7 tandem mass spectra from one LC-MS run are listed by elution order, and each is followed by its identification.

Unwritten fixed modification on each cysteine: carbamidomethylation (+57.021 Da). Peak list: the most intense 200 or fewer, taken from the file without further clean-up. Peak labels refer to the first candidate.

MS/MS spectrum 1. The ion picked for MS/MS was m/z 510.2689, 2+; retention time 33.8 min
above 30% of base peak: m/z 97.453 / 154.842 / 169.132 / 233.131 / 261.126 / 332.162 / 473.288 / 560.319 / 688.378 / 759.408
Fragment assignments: 233.131: a2; 261.126: b2; 332.162: b3; 473.288: y5; 560.319: y6; 688.378: y7; 759.408: y8
Proposed peptide: M[+15.9949]LAQSGAIGR [90%]

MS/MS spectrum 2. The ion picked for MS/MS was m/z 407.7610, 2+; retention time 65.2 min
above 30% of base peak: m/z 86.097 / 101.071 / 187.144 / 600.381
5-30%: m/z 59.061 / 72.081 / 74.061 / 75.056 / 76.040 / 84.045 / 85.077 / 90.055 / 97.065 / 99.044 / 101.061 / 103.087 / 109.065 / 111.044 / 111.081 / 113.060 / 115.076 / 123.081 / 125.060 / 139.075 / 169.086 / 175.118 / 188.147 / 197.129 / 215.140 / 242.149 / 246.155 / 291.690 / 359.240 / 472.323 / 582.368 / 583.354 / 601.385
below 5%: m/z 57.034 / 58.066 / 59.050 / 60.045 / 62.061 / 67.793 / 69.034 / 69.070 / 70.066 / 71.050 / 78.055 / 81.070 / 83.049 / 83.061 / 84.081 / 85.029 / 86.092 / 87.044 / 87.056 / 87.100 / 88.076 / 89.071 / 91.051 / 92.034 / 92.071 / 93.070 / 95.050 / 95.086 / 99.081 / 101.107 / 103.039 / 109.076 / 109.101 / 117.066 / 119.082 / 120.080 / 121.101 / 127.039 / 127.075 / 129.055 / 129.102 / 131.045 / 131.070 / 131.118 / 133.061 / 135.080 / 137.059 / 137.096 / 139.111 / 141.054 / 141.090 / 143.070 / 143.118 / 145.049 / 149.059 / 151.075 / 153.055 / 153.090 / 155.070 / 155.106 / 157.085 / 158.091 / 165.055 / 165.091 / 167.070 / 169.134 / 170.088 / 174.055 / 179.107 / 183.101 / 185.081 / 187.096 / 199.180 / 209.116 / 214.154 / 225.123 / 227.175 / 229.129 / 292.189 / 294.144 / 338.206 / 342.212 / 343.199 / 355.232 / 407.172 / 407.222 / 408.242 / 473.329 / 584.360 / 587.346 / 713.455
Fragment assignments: 74.061: a1; 84.045: Q-17 immonium; 86.097: L/I immonium; 87.100: L/I immonium iso1; 101.071: Q immonium; 158.091: y1-17; 175.118: y1; 187.144: a2; 188.147: a2 iso1; 197.129: b2-18; 199.180: int(LI-28); 214.154: int(LQ-28); 215.140: b2; 227.175: int(LI); 229.129: y2-17; 242.149: int(LQ); 246.155: y2; 342.212: y3-17; 343.199: b3; 355.232: int(LQL); 359.240: y3; 472.323: y4; 473.329: y4 iso1; 583.354: y5-17; 584.360: y5-17 iso1; 600.381: y5; 601.385: y5 iso1
Proposed peptide: TLQLIAR [95%]

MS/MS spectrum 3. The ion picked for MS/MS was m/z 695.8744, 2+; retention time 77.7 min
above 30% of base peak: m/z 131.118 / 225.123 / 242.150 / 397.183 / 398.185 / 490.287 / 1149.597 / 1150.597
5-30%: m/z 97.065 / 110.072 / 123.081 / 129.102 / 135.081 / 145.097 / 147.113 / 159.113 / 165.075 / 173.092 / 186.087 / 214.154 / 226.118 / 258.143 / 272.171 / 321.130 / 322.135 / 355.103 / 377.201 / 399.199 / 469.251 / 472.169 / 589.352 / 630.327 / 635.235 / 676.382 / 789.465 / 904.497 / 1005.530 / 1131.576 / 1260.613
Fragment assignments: 129.102: y1-18; 147.113: y1; 186.087: int(QG); 214.154: a2; 225.123: b2-17; 242.150: b2; 258.143: y2-18; 377.201: y3; 490.287: y4; 589.352: y5; 630.327: y12-18^2; 676.382: y6; 789.465: y7; 904.497: y8; 1005.530: y9; 1131.576: y11-18; 1149.597: y11; 1150.597: y11 iso1; 1260.613: y12-17
Proposed peptide: IQGSTDLSVLTEK [99%]

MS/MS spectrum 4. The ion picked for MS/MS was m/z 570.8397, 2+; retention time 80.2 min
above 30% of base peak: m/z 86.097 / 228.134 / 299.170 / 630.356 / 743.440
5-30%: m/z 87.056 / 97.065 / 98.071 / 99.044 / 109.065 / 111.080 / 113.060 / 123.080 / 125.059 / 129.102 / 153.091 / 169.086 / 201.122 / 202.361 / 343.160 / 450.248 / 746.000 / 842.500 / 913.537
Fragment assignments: 86.097: L/I immonium; 87.056: N immonium; 201.122: int(SL); 228.134: b2; 299.170: b3; 630.356: y6; 743.440: y7; 842.500: y8; 913.537: y9
Proposed peptide: INAVLGSLPTR [90%]

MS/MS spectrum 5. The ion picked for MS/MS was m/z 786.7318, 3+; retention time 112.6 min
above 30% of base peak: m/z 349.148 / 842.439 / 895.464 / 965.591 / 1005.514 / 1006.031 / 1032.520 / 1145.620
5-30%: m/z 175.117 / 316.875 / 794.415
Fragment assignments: 175.117: y1; 349.148: b3; 794.415: y7; 842.439: y16^2; 895.464: y8; 1005.514: y20^2; 1032.520: y9; 1145.620: y10
Proposed peptide: YGQPASAAGPEALLHTAYTNLGR [90%]

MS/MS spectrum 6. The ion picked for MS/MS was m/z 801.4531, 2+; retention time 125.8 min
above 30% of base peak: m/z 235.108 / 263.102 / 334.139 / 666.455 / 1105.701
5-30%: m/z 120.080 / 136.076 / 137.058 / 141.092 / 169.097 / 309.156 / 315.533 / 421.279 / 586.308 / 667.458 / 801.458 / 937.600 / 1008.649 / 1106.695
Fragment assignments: 120.080: F immonium; 136.076: Y immonium; 169.097: int(PA); 235.108: a2; 263.102: b2; 334.139: b3; 421.279: int(LPPL); 666.455: y6; 667.458: y6 iso1; 937.600: y9; 1008.649: y10; 1105.701: y11; 1106.695: y11 iso1
Proposed peptide: DFAYPAGTLPPLLVK [90%]

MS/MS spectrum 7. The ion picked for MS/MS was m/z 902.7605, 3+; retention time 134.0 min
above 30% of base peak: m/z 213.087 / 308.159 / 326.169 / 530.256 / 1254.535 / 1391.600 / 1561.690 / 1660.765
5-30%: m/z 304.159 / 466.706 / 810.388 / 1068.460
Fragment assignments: 213.087: b2-18; 304.159: y2; 326.169: b3-18; 530.256: b5; 1068.460: y8; 1254.535: y9; 1391.600: y10; 1561.690: y12; 1660.765: y13
Proposed peptide: ETIADSTTNIVAVHWFDFEPEER [90%]

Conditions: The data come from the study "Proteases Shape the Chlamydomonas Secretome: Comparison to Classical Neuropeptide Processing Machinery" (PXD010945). Origin (species): Chlamydomonas reinhardtii. Experimental condition: material: soluble secretome of mating gametes; extract: SDS-PAGE gel slice, tryptic digest. Proteolysis: trypsin. The spectra were recorded on Orbitrap Fusion.